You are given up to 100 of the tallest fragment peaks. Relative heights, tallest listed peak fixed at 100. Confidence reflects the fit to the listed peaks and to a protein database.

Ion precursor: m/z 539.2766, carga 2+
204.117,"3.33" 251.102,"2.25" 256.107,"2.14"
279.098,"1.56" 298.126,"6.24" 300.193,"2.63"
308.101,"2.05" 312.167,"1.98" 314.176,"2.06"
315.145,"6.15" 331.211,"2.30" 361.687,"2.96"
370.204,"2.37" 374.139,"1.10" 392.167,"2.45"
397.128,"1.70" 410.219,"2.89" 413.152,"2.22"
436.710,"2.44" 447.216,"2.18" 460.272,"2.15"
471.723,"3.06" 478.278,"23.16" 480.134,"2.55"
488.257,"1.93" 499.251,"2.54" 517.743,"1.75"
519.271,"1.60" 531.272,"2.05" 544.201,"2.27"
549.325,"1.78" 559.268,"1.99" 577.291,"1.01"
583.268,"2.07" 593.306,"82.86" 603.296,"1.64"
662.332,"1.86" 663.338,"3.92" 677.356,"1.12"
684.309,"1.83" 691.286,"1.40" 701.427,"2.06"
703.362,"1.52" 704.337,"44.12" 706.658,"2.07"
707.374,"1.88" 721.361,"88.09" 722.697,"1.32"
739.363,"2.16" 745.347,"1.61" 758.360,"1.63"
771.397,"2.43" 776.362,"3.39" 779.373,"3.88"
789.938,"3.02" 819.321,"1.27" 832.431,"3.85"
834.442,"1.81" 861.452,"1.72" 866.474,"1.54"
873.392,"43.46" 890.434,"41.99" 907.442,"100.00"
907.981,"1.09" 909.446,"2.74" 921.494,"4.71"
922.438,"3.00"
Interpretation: GIWQDFGVR
Estimated probability: 99%
Formula: C50H72N14O13
Calculated mass: 1076.5403 Da
Precursor mass error: -1.6 ppm
Backbone bonds with an ion: 5 of 8
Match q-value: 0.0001
Assignments: 331.211 = y(3); 478.278 = y(4); 593.306 = y(5); 721.361 = y(6); 907.442 = y(7); 704.337 = y(6)-17; 315.145 = int(WQ)

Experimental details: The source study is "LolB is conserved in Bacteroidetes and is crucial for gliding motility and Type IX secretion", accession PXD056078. The biological material was derived from Flavobacterium johnsoniae. Outer membrane fractions of Flavobacterium johnsoniae wild type and lolA1 or lolB1 deletion strains grown in rich CYE medium were compared by label-free proteomics. The aim was to see which outer membrane proteins and lipoproteins, especially gliding and Type IX secretion components, depend on LolA1 and LolB1. The digesting enzyme was trypsin. Data were collected on timsTOF Pro.